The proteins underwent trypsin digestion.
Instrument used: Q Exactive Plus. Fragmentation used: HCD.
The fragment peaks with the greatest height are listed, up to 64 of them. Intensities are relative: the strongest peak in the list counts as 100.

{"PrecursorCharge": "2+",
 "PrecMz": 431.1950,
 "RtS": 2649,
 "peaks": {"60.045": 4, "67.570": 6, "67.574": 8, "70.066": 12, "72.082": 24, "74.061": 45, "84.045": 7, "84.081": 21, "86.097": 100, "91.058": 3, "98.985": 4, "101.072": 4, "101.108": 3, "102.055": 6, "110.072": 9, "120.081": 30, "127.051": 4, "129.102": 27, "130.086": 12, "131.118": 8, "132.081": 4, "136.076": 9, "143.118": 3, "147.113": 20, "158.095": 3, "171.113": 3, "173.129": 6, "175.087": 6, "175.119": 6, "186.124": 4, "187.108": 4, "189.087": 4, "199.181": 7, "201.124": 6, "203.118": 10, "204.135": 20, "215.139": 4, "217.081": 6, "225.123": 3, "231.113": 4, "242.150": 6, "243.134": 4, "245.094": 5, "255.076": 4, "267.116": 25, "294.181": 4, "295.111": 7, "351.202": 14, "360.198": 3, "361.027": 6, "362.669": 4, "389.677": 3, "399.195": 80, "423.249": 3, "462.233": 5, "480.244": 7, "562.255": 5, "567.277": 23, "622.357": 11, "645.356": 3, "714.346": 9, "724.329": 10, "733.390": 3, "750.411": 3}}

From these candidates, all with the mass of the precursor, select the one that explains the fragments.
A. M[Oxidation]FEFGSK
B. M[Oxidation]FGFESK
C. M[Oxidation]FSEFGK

Which one? C, M[Oxidation]FSEFGK. The counts of b and y ions that match are 4 for A, 4 for B and 7 for C.

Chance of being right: 0.99
Identified fragments: 147.113 (y1), 204.135 (y2), 351.202 (y3), 480.244 (y4), 567.277 (y5), 714.346 (y6), 295.111 (b2), 129.102 (y1-H2O), 130.086 (y1-NH3), 186.124 (y2-H2O), 187.108 (y2-NH3), 462.233 (y4-H2O), 231.113 (b2-CH4SO), 267.116 (a2), 399.195 (parent-CH4SO^2+), 60.045 (imm(S)), 84.045 (imm(E-H2O)), 84.081 (imm(K-NH3)), 101.108 (imm(K)), 102.055 (imm(E)), 120.081 (imm(F))